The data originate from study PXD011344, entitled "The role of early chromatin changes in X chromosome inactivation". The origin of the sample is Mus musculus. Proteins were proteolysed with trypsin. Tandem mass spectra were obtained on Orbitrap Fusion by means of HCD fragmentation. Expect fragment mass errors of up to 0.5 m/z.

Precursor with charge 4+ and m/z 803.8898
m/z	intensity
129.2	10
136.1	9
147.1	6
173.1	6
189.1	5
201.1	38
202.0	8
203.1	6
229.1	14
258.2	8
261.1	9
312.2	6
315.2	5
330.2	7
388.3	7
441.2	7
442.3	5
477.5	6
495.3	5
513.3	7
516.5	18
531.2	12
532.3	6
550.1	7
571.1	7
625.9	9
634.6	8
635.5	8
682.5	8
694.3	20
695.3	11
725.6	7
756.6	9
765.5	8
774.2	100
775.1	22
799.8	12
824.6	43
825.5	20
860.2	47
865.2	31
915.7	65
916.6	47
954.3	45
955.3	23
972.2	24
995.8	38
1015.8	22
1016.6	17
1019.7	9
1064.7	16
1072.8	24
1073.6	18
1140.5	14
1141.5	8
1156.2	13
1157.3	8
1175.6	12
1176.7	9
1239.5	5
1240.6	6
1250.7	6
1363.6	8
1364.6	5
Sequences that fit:
#1 DLTESDLKSADMGMATPSSSVERDSTILQK: 99%
Bonds covered: 13 of 29
Measured neutral mass: 3211.530 Da
Residues the ladder does not order: D1-L2, E4-K8, T16-P17, S18-I27, L28-Q29
Fragment ions: y1 at 147.1; y3 at 388.3; y13(2+) at 725.6; y15(2+) at 824.6; y15(3+) at 550.1; y16(2+) at 860.2; y18(2+) at 954.3; y19(2+) at 1019.7; y22(2+) at 1156.2; y28(3+) at 995.8; b2 at 229.1; b3 at 330.2; b9(2+) at 495.3; b10(2+) at 531.2; b11 at 1175.6; b13 at 1363.6; y1-H2O at 129.2; y2-NH3 at 258.2; b3-H2O at 312.2; b4-H2O at 441.2; a2 at 201.1; b7 or y14(2+) at 774.2; precursor-H2O(4+) at 799.8; b11+i at 1176.7; b13+i at 1364.6